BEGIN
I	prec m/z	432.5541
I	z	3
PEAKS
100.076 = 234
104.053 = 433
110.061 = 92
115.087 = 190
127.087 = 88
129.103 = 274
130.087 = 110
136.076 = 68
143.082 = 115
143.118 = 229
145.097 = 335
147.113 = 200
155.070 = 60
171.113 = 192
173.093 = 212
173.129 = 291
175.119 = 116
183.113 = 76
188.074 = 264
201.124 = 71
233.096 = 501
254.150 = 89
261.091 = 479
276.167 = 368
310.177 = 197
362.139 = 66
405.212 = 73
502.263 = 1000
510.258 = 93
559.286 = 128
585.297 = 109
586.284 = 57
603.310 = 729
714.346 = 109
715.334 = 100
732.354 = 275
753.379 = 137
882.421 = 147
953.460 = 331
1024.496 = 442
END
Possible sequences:
1. ATVAAEDKAEYK (very high)
Modifications: none
Formula: C56H90N14O21
Theoretical neutral mass: 1294.6405 Da
Precursor mass error: -0.0 ppm
Bonds covered: 8 of 11
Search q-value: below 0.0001
Order not fixed by the main ion series: A1-T2, D7-K8, A9-E10
Fragment matches:
y1-H2O: 129.10
y1-NH3: 130.09
imm. Y: 136.08
a2: 145.10
y1: 147.11
b2: 173.09
b3-H2O: 254.15
y2: 310.18
y4: 510.26
y6: 753.38
y7: 882.42
y8: 953.46
y9: 1024.50

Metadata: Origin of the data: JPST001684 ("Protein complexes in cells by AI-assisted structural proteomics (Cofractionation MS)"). Sample species: Bacillus subtilis subsp. subtilis str. 168. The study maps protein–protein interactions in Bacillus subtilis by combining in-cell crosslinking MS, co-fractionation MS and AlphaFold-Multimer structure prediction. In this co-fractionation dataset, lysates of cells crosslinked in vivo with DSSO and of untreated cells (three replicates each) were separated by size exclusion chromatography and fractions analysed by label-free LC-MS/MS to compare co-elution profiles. Sample conditions: strain: 168. For digestion, trypsin was used. The mass spectrometer was Q Exactive.